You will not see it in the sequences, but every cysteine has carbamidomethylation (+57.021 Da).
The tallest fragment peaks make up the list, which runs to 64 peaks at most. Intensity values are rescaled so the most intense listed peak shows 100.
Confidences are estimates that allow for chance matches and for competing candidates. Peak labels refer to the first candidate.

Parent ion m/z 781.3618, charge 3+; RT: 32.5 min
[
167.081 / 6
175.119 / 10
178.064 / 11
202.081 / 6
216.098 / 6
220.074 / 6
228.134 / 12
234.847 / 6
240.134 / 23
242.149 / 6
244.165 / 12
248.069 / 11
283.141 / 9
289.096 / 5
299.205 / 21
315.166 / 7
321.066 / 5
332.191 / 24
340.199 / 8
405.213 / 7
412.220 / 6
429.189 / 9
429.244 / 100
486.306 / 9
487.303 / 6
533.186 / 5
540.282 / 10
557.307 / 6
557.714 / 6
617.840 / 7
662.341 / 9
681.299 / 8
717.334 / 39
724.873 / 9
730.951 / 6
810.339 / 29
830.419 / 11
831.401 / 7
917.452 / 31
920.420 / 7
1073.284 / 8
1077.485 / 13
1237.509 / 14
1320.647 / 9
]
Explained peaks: 429.244 = y4 | 717.334 = y6 | 917.452 = y8 | 332.191 = y3 | 240.134 = b2-H2O | 1237.509 = y10 | 1077.485 = y9 | 228.134 = int. IN | 248.069 = int. CS | 830.419 = y7 | 540.282 = y5-NH3 | 283.141 = int. QPG | 662.341 = b5 | 405.213 = int. QYL | 315.166 = y3-NH3 | 220.074 = int. CS-CO | 557.307 = y5 | 202.081 = int. NS | 216.098 = int. SQ | 412.220 = y4-NH3 | 289.096 = int. QC | 321.066 = int. CC
Likeliest peptide: EKQYLINSQCCSLCQPGQK isolated at M+1
Assignment confidence: fairly high, 90%
Modified residues: only the fixed ones | Calculated monoisotopic mass: 2340.0661 Da | Explained intensity: 64% | Bond coverage: 9 of 18 | Protein: Tumor necrosis factor receptor superfamily member 5 (CD40, P25942) | Neutral mass: 2341.064 Da (M+1 peak)

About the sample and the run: Sample species: Homo sapiens. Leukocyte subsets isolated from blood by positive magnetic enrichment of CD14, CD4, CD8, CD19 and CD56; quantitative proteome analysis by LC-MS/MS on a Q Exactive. Recorded for this sample: clinical group: rheumatoid arthritis; material: CD56+ NK cells; treatment: tocilizumab; time: 4 months; method: LC-MS/MS Q Exactive. Proteins were proteolysed with trypsin. MS/MS fragmentation: HCD.